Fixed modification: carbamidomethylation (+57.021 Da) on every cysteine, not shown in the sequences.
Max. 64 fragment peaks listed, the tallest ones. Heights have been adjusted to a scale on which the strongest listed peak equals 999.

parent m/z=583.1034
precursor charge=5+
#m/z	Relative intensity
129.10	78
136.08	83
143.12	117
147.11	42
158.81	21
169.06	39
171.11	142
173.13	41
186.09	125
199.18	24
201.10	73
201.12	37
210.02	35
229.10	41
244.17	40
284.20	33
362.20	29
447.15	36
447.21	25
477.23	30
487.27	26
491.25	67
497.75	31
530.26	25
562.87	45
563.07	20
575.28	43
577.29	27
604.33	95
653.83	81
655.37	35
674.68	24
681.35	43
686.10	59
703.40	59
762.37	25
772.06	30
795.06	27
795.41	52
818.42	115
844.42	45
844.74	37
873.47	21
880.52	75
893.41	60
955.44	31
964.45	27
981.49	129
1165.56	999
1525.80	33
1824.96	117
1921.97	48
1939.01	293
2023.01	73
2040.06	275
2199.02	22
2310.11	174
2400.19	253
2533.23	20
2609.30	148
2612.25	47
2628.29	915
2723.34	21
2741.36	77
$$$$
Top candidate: AVIPMSCITNGSGANRKPSHTSAVSIAGK (0.90)
Modified residues: only the fixed ones | Elemental formula: C121H207N39O40S2 | Calculated monoisotopic mass: 2910.4804 Da | Precursor error: +0.1 ppm | Cleavages seen: 8 of 28 | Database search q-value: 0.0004 | Source protein: Echinoderm microtubule-associated protein-like 4 (EML4, Q9HC35) | Protein's organism: Homo sapiens
Peak labels: 147.11 y1, 1824.96 y19, 1939.01 y20, 2040.06 y21, 2400.19 y24, 844.42 y25³⁺, 2628.29 y26, 2741.36 y27, 171.11 b2, 284.20 b3, 129.10 y1-H2O, 1921.97 y20-NH3, 2023.01 y21-NH3, 143.12 a2, 173.13 SI-CO internal, 186.09 AN internal, 201.10 PM-CO internal, 201.12 SI internal, 229.10 PM internal

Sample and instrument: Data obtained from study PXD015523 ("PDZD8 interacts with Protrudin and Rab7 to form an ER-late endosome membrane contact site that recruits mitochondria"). Sample organism: Homo sapiens. Experimental condition: strain: HCT116; material: cells; treatment: DSP crosslinking; extract: immunoprecipitation, on-bead tryptic digest. The peptides result from digestion with trypsin. Instrument used: Q Exactive Plus. Where isotope peaks gave a fragment's charge, it was converted to its singly charged m/z.